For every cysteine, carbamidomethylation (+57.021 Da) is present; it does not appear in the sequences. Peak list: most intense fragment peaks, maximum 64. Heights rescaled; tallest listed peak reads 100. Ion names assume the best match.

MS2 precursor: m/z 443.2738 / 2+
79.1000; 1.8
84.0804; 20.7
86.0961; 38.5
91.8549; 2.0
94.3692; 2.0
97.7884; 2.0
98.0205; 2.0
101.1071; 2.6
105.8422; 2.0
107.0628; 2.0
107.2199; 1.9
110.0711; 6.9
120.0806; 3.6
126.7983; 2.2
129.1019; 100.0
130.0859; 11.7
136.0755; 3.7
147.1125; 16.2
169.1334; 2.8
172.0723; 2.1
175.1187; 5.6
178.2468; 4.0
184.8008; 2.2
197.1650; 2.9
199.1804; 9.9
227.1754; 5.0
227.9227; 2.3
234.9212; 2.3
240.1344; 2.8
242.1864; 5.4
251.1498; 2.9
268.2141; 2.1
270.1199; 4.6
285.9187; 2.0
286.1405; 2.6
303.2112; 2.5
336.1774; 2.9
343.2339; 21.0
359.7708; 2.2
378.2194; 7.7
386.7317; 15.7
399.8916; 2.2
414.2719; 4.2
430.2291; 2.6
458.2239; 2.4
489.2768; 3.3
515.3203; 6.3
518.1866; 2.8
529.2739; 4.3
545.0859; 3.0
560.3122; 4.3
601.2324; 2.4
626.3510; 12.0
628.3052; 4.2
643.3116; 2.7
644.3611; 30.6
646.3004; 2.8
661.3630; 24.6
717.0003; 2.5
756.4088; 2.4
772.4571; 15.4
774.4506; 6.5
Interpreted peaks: 84.0804 [immonium K-NH3], 86.0961 [immonium L/I], 101.1071 [immonium K], 129.1019 [y1-H2O+], 130.0859 [y1-NH3+], 147.1125 [y1+], 242.1864 [b2+], 343.2339 [y3+], 378.2194 [y7-NH3++], 386.7317 [y7++], 414.2719 [y4+], 430.2291 [int. KETA], 515.3203 [y5+], 626.3510 [y6-H2O+], 644.3611 [y6+], 772.4571 [y7+]
Suggested sequence: IKETAPVK (prob. 99%)
PTMs: none; Elemental formula: C40H72N10O12; Precursor error: -0.1 ppm; Measured neutral mass: 884.533 Da
Apparently also in the isolation window: ILTAGEKR (2+), giving 175.1187 [y1+], 227.1754 [b2+], 303.2112 [y2+], 489.2768 [y4+], 560.3122 [y5+], 661.3630 [y6+], 774.4506 [y7+]

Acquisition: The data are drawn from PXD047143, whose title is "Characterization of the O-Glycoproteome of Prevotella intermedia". Sample: Prevotella intermedia ATCC 25611 = DSM 20706. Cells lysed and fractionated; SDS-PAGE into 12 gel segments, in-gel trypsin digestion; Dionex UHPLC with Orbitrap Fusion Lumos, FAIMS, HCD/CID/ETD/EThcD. Sample conditions: strain: ATCC 25611. Digested with trypsin. The instrument used was Orbitrap Fusion Lumos.